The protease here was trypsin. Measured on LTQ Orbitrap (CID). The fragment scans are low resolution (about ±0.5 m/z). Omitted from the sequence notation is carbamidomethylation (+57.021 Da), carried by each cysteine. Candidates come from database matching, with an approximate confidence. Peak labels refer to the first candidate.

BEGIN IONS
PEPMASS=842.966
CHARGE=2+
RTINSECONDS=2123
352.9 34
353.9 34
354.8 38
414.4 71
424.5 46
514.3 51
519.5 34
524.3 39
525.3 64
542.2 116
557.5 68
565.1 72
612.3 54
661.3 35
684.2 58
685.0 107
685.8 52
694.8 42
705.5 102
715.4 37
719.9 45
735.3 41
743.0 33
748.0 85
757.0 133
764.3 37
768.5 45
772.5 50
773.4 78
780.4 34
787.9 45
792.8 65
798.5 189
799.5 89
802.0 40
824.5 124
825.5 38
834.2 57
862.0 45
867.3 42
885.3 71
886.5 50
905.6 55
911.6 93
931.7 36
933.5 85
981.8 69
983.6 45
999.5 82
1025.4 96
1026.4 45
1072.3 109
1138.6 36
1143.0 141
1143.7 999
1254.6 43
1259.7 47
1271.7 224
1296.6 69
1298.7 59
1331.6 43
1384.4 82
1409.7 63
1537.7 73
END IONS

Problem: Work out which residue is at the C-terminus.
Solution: The residue is lysine (K).

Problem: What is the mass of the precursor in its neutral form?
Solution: 1683.917 Da, i.e. (m/z − 1.00728) × 2.

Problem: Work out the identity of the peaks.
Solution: 705.5 is y6, 933.5 is y8, 1143.7 is y10, 1271.7 is y11, 757.0 is y13^2, 414.4 is b4, 542.2 is b5, 867.3 is b8, 1296.6 is b12, 1409.7 is b13, 1254.6 is y11-NH3, 748.0 is y13-H2O^2, 524.3 is b5-H2O, 525.3 is b5-NH3, 735.3 is b7-NH3, 514.3 is a5

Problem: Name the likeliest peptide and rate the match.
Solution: {"TAQIQPLDITNTIEK": "99%"}

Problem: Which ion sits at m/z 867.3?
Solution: The annotation at m/z 867.3 is b8, which stands for the first 8 residues (TAQIQPLD), charge 1+.

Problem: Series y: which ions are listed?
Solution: y6, y8, y10, y11 and y13.

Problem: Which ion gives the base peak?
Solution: The peak at m/z 1143.7 is the ion y10, which here means the last 10 residues (PLDITNTIEK), charge 1+.

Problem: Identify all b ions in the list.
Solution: b4, b5, b8, b12 and b13.